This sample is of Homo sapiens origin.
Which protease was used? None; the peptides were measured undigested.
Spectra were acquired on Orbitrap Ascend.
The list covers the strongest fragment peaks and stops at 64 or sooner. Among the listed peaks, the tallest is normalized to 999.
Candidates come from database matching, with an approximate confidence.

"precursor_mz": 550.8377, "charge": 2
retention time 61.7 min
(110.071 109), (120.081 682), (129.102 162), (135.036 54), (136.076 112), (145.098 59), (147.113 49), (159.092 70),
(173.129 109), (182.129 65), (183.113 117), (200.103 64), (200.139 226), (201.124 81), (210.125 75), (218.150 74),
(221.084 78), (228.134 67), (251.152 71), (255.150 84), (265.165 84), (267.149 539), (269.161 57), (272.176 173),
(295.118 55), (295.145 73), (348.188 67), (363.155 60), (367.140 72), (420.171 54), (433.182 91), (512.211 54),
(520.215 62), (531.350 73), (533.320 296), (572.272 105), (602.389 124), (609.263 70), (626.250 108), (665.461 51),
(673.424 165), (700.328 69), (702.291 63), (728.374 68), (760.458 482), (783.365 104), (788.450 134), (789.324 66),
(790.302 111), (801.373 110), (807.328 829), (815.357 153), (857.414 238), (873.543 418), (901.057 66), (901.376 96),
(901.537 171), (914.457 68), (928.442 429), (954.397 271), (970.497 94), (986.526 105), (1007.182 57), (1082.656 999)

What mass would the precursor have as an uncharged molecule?
Neutral mass = 2 × (m/z − 1.00728) = 1099.661 Da.

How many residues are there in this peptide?
Residue count: 11.

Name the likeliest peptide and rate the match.
QVLSAATIVAK (0.99)

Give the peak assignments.
147.113	y(1)
218.150	y(2)
531.350	y(5)
602.389	y(6)
673.424	y(7)
760.458	y(8)
873.543	y(9)
228.134	b(2)
129.102	y(1)-H2O
201.124	y(2)-NH3
210.125	b(2)-H2O
200.139	a(2)

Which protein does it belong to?
Talin-1 (TLN1, Q9Y490), residues 1490 to 1500 (not unique: other genes encoding it, 1).

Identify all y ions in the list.
y1, y2, y5, y6, y7, y8 and y9.

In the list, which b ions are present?
b2.